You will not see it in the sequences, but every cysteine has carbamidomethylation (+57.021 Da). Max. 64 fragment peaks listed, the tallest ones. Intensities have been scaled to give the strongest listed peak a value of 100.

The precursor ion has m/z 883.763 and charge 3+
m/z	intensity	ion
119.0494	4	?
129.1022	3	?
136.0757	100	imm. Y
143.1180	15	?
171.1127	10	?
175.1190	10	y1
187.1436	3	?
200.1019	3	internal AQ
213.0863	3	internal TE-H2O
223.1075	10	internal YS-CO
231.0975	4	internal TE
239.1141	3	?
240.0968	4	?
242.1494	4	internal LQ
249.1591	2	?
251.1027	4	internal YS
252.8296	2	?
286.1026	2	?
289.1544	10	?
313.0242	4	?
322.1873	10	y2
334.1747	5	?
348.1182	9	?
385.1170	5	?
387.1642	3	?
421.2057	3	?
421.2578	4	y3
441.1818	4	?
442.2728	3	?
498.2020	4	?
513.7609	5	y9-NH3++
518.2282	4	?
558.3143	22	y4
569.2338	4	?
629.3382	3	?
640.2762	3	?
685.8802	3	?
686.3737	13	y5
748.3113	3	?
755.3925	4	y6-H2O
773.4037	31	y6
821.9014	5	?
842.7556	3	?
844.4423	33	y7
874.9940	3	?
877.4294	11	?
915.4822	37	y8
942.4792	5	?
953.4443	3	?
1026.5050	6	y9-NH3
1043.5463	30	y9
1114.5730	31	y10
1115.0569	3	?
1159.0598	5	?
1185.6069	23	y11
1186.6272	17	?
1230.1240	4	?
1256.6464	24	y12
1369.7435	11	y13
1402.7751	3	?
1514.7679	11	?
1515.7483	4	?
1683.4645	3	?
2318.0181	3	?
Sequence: (ac)-LYSDTELQQCLAAAQAASQHVFR
How sure: very strong, 99%
Competing matches: n/a
Mods: acetylation on the N-terminus
Chemical formula: C114H177N33O38S
Explained intensity: 68%
Backbone bonds with an ion: 13 of 22
From protein: Exosome complex component RRP46 (EXOSC5, Q9NQT4)
Location: 200-222
Measured neutral mass: 2648.267 Da

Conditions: The biological material was derived from Homo sapiens. Acquired with HCD fragmentation.